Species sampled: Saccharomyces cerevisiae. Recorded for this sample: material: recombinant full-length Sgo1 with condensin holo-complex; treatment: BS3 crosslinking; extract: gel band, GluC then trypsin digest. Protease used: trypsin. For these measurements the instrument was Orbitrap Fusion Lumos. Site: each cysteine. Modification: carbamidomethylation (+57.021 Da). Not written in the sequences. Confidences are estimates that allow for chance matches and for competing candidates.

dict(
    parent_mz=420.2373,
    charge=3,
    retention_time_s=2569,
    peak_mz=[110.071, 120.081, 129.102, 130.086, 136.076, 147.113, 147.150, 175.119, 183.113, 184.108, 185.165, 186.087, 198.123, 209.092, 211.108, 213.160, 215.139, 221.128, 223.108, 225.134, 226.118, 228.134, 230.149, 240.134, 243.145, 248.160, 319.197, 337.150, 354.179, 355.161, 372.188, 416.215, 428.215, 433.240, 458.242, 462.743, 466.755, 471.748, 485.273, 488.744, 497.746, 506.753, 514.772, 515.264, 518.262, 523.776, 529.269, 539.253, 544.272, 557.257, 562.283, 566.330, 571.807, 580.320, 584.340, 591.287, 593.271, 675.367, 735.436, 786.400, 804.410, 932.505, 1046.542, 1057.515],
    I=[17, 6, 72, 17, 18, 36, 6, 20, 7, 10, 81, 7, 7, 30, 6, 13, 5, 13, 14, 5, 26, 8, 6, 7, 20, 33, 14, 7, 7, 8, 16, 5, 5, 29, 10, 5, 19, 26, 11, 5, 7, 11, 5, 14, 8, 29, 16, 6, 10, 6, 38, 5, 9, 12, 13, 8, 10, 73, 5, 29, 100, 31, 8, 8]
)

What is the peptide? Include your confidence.
  VINKEIENATK, near certain

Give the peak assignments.
m/z 147.113: y1
m/z 248.160: y2
m/z 319.197: y3
m/z 433.240: y4
m/z 562.283: y5
m/z 675.367: y6
m/z 804.410: y7
m/z 932.505: y8
m/z 466.755: y8++
m/z 1046.542: y9
m/z 523.776: y9++
m/z 580.320: y10++
m/z 213.160: b2
m/z 584.340: b5
m/z 129.102: y1-H2O
m/z 130.086: y1-NH3
m/z 230.149: y2-H2O
m/z 416.215: y4-NH3
m/z 544.272: y5-H2O
m/z 786.400: y7-H2O
m/z 458.242: y8-NH3++
m/z 514.772: y9-H2O++
m/z 515.264: y9-NH3++
m/z 571.807: y10-NH3++
m/z 566.330: b5-H2O
m/z 185.165: a2
m/z 186.087: internal-NA
m/z 228.134: internal-IN
m/z 243.145: internal-NK
m/z 354.179: internal-NKE-H2O
m/z 372.188: internal-NKE
m/z 428.215: internal-IENA
m/z 485.273: internal-INKE

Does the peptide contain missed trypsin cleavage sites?
The number of missed sites is 1: after K4.

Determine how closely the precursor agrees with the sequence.
We calculate m/z 420.2382, so the error is -2.2 ppm.

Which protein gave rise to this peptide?
Small ribosomal subunit protein eS1B (RPS1B, P23248), residues 192 to 202; it is shared, with other genes numbering 1.

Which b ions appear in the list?
b2 and b5.